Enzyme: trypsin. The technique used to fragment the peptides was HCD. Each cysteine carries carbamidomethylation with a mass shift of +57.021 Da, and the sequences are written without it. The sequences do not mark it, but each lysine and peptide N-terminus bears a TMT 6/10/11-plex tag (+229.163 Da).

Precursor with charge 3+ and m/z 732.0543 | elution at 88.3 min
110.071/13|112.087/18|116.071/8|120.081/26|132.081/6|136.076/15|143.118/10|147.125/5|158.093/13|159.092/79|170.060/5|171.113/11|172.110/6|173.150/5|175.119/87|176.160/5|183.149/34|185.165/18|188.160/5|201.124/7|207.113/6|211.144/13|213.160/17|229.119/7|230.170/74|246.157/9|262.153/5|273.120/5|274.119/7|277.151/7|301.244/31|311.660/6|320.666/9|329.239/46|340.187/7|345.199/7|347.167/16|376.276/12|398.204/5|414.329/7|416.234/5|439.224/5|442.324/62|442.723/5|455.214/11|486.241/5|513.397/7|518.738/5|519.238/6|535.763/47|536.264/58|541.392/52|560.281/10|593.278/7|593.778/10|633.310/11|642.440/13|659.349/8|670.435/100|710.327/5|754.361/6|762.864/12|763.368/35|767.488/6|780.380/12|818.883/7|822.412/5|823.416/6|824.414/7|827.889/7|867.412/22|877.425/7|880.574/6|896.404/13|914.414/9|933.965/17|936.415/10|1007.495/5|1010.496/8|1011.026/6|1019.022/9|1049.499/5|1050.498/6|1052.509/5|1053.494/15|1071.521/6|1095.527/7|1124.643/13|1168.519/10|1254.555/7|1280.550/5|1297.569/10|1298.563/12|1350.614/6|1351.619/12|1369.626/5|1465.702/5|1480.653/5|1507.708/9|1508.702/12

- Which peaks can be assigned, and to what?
  175.119 y(1)
347.167 y(3)
442.723 y(7)++
535.763 y(8)++
593.278 y(9)++
762.864 y(12)++
329.239 b(1)
442.324 b(2)
541.392 b(3)
670.435 b(4)
767.488 b(5)
880.574 b(6)
1124.643 b(8)
158.093 y(1)-NH3
273.120 y(2)-NH3
486.241 y(4)-NH3
633.310 y(5)-NH3
780.380 y(6)-NH3
867.412 y(7)-NH3
1052.509 y(8)-H2O
1053.494 y(8)-NH3
1168.519 y(9)-NH3
1297.569 y(10)-NH3
1507.708 y(12)-NH3
754.361 y(12)-NH3++
301.244 a(1)
414.329 a(2)
513.397 a(3)
642.440 a(4)
183.149 PI-CO internal
185.165 LV-CO internal
201.124 VE-CO internal
211.144 PI internal
213.160 LV internal
229.119 VE internal
274.119 WS internal
340.187 EPI internal
455.214 PIED internal
112.087 imm R-NH3
120.081 imm F
159.092 imm W
230.170 intact tag
536.264 y(8)++ isotope
1298.563 y(10)-NH3 isotope
1508.702 y(12)-NH3 isotope

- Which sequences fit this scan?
    VLVEPIEDWSFFRGDR (99%)